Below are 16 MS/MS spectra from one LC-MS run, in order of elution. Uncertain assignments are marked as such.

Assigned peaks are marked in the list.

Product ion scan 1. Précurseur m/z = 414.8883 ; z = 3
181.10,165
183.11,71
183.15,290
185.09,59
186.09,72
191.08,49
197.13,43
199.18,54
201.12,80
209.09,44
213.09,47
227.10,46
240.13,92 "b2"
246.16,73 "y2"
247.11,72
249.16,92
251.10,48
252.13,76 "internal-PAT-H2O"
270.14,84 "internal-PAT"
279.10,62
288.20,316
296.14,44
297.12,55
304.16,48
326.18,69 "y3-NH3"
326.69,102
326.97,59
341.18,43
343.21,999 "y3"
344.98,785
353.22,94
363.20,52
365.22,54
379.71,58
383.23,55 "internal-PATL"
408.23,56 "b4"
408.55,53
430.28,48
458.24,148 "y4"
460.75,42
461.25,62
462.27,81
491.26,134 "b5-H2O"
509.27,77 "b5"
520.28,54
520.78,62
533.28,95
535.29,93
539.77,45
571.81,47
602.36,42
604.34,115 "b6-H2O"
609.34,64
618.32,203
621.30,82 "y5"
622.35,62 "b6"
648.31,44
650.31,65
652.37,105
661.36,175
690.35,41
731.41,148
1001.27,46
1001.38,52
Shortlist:
1. [Glu->pyro-Glu]-EKPATLYDPAR: 0.50
2. anything else: 0.50

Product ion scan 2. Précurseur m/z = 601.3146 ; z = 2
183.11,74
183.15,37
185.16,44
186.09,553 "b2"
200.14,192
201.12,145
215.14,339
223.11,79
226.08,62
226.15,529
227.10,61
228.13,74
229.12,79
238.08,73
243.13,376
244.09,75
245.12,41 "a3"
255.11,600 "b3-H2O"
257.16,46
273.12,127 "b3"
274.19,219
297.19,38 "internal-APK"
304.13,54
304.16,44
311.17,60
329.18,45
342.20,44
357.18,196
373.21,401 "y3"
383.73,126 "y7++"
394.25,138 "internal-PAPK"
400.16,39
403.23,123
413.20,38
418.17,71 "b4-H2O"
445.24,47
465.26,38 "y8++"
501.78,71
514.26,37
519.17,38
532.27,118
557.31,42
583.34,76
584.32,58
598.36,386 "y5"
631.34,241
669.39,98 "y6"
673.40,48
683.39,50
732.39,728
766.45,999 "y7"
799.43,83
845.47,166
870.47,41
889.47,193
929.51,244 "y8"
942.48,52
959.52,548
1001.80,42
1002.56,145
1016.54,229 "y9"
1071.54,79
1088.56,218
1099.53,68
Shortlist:
1. NASYPAPKPEK: 0.99

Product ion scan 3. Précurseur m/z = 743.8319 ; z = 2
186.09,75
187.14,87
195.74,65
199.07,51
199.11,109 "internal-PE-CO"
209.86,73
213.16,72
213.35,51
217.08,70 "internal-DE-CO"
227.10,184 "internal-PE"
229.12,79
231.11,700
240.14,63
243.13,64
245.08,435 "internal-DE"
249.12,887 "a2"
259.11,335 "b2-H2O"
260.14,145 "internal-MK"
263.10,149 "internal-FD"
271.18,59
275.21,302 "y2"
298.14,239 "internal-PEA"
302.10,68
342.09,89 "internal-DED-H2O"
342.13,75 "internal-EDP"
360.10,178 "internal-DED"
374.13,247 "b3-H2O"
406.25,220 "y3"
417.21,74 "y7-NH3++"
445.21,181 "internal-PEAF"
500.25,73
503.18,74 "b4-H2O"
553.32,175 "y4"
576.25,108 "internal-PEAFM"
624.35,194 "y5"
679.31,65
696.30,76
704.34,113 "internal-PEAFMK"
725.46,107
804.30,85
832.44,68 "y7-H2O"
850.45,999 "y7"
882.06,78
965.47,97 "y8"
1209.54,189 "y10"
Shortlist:
1. EFDEDPEAFMKK picked at isotope +1: 0.99

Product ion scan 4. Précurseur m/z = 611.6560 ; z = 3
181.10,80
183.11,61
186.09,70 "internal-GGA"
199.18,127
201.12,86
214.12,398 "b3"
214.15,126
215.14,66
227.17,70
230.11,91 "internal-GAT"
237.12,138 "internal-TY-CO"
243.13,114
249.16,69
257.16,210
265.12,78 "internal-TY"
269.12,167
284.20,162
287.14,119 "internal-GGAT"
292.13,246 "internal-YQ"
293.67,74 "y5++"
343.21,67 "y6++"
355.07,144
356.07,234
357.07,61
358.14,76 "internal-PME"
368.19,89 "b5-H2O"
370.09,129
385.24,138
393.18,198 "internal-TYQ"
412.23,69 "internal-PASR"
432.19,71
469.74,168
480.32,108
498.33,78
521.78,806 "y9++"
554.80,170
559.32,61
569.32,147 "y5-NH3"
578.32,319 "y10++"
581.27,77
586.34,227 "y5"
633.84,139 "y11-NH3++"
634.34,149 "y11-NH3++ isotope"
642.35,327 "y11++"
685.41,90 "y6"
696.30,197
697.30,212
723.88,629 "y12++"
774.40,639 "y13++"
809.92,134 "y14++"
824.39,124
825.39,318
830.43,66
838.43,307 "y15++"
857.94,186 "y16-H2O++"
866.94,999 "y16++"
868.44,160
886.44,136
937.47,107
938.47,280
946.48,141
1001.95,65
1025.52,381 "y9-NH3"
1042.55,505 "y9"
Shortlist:
1. VGGATYQIPMEVPASRR picked at isotope +1: 0.99

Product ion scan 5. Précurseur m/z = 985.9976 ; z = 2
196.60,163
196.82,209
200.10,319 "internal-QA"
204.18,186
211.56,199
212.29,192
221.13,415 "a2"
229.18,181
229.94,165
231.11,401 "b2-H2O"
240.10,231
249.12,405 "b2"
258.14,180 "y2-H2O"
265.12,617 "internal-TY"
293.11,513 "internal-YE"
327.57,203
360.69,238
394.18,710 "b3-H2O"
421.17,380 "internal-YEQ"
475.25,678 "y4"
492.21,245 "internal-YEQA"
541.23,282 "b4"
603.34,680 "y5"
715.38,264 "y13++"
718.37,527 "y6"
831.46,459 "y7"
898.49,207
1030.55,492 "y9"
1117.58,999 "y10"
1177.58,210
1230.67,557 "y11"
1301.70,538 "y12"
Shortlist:
1. FTYEQALSAQIDKAQEK picked at isotope +1: 0.99

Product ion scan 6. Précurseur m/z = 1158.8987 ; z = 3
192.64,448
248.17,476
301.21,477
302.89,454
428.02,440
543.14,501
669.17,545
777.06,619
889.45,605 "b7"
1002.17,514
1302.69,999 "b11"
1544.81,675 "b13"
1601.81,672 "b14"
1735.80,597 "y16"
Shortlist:
1. ILNRYNDTNVVIEGHTDNTGTEASNQILSER picked at isotope +1: 0.50
2. ILNRYNDTNVVIEGHTDN[Deamidated]TGTEASNQILSER: 0.05
3. anything else: 0.45

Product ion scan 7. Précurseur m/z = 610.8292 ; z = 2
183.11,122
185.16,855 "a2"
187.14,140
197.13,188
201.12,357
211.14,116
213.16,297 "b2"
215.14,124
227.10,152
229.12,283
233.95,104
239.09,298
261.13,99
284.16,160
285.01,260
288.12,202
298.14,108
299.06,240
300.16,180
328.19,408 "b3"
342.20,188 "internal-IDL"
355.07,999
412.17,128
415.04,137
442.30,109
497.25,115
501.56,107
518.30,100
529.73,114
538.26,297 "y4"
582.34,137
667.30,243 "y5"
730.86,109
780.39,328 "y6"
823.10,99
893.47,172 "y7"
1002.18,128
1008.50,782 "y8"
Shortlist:
1. VIDLLEP[Oxidation]YSR: 0.70
2. anything else: 0.30

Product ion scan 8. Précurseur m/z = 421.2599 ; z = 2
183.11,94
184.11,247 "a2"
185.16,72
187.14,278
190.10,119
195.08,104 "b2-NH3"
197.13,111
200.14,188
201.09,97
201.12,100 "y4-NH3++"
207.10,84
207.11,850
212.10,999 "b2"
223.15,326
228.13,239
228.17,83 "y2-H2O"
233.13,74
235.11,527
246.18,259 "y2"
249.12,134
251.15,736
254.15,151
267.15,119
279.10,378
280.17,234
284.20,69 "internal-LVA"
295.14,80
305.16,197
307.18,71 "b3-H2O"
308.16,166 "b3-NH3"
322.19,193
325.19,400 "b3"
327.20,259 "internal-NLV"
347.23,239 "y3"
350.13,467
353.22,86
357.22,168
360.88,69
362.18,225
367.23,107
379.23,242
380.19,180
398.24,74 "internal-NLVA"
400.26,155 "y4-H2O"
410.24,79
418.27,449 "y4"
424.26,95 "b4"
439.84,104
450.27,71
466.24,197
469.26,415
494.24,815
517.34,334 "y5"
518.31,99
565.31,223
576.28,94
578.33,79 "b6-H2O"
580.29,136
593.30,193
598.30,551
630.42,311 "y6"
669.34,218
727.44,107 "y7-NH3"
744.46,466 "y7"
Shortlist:
1. PNLVATVK: 0.99

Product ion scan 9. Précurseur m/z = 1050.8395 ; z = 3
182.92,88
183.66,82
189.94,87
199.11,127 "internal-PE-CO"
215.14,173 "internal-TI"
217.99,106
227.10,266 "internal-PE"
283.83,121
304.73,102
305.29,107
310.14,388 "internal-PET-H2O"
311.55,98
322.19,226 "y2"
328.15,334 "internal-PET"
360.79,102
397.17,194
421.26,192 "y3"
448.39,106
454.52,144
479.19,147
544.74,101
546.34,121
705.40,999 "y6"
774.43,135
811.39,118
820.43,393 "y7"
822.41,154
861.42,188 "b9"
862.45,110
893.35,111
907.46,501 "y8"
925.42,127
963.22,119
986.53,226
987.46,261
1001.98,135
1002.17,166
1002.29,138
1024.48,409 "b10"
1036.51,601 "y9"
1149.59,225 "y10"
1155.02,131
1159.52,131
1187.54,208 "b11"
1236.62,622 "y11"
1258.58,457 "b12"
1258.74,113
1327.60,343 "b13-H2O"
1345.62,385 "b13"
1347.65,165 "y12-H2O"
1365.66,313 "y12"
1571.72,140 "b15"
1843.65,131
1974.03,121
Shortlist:
1. VPVAHGEGNYYASPETIESLESN[Deamidated]GQVVFR: 0.99

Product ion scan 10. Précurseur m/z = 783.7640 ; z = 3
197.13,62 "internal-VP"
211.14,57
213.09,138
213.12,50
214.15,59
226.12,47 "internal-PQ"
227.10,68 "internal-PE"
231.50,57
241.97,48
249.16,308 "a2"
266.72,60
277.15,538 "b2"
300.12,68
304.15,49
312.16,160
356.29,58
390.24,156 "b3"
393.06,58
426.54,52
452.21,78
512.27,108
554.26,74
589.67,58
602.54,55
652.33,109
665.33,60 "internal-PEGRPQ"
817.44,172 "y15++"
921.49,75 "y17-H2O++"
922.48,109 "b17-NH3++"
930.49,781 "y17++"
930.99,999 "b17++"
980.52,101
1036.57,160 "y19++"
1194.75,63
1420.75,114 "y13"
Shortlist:
1. YLLVPEGRPQPSGFVGYTVIR picked at isotope +1: 0.90

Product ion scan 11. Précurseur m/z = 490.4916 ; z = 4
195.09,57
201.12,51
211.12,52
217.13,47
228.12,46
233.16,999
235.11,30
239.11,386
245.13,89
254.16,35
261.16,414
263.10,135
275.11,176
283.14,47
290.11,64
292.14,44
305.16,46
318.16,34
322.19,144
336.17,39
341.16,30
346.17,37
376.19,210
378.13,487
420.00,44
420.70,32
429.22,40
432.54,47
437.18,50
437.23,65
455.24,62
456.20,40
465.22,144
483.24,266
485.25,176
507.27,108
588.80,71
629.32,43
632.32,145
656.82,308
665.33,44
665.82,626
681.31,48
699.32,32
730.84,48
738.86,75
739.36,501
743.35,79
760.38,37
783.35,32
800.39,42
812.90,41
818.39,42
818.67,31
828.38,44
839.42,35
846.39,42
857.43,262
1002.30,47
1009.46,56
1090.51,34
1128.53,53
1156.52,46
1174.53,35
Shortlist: no confident match

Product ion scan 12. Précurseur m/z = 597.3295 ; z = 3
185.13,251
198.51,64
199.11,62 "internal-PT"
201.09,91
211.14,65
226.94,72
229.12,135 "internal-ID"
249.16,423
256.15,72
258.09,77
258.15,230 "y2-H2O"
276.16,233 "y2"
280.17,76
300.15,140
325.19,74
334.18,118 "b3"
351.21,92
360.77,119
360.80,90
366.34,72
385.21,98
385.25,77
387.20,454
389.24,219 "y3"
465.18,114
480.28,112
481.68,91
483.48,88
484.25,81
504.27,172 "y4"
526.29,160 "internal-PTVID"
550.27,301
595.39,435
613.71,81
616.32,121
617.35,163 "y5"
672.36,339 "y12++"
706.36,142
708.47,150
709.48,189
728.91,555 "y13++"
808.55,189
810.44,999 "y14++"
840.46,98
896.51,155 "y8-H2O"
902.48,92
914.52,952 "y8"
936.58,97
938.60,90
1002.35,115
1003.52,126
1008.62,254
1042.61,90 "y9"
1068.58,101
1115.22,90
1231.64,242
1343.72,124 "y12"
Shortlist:
1. GIYLD[Dehydrated]GFKPTVIDLEK: 0.85
2. anything else: 0.15

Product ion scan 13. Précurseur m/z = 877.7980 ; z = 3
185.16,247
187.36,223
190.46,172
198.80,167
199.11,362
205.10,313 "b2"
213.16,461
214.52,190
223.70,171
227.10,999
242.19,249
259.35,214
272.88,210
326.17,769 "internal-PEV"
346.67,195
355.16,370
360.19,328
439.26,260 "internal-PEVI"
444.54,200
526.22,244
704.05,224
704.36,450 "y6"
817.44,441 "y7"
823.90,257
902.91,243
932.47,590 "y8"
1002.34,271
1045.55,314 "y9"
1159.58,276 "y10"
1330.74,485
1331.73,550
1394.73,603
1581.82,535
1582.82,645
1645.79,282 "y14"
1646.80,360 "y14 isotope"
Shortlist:
1. FGTPEVILKPM[Oxidation]LENLDLTEEVAR picked at isotope +1: 0.85
2. anything else: 0.15

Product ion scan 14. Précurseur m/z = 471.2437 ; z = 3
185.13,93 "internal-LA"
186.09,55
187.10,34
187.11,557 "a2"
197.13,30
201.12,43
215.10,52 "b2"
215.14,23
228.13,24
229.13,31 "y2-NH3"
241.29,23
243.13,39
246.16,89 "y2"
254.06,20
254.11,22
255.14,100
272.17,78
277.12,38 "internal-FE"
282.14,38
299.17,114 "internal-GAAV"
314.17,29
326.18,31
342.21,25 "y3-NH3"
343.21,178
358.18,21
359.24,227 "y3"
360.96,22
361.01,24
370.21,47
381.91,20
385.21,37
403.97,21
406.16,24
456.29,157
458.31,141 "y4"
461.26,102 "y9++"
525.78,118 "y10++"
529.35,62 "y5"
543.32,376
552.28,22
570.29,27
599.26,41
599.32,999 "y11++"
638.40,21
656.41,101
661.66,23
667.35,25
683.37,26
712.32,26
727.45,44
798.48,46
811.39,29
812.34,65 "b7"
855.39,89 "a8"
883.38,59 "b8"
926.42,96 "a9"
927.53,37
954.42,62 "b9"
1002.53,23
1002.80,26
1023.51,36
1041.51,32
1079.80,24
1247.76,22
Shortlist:
1. DVFEELGAAVLAR plus a sodium ion in place of a proton (+21.982 Da), site not determined: 0.90

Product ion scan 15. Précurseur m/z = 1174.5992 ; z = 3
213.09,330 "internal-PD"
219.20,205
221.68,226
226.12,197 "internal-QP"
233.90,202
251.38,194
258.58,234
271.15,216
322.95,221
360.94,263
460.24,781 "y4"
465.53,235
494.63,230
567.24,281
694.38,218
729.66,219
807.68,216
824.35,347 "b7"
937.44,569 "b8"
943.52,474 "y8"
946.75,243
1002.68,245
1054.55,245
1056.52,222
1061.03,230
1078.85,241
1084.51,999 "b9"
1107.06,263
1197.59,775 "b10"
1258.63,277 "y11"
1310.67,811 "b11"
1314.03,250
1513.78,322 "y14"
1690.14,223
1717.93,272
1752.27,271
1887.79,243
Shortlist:
1. LSHQDQDLFLLPDVGSEIAAIEADKNLQPTDK picked at isotope +1: 0.90

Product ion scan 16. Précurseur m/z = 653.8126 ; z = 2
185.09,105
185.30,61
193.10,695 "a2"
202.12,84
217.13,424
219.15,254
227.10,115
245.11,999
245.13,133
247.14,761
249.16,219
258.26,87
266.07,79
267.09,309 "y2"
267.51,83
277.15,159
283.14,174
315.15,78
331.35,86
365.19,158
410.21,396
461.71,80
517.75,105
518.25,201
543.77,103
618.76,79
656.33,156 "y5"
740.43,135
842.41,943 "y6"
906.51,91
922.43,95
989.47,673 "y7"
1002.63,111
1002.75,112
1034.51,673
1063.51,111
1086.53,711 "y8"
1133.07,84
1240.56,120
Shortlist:
1. GYPFWYLIPE plus a sodium ion in place of a proton (+21.982 Da), site not determined: 0.90

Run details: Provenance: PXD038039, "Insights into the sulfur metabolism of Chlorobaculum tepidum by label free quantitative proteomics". In terms of species, the sample is from Chlorobaculum tepidum TLS. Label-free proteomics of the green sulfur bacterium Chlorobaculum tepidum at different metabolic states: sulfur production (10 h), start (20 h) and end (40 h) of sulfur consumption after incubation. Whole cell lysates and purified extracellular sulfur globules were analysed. Experimental condition: material: whole cell lysate; time: 40 hours post incubation. Enzyme used for proteolysis: trypsin. Fragmentation used: HCD.